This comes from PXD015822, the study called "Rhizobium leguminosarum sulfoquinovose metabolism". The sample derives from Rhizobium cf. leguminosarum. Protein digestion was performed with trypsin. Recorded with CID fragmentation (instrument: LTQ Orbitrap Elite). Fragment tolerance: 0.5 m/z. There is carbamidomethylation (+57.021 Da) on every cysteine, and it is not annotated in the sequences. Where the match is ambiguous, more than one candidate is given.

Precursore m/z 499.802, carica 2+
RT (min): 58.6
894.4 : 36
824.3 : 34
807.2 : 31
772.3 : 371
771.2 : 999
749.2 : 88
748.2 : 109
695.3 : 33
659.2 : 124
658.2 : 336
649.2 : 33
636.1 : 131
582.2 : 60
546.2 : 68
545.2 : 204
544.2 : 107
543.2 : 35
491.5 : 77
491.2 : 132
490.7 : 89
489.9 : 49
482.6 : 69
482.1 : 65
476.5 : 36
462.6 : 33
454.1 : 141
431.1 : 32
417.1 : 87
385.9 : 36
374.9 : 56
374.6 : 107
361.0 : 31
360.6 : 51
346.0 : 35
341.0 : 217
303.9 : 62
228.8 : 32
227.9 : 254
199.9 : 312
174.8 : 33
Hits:
- NILLQIER	99%
PTMs: none; Monoisotopic mass: 997.5920 Da; Matched intensity: 71%; Bond coverage: 6 of 7; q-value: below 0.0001; Observed mass: 997.589 Da; Stretches of unproven order: N1-I2
Fragment ions: 174.8: y1; 199.9: a2; 227.9: b2; 303.9: y2; 341.0: b3; 417.1: y3; 454.1: b4; 490.7: precursor-H2O²⁺; 545.2: y4; 546.2: y4 isotope; 582.2: b5; 658.2: y5; 659.2: y5 isotope; 695.3: b6; 771.2: y6; 772.3: y6 isotope; 807.2: b7-NH3; 824.3: b7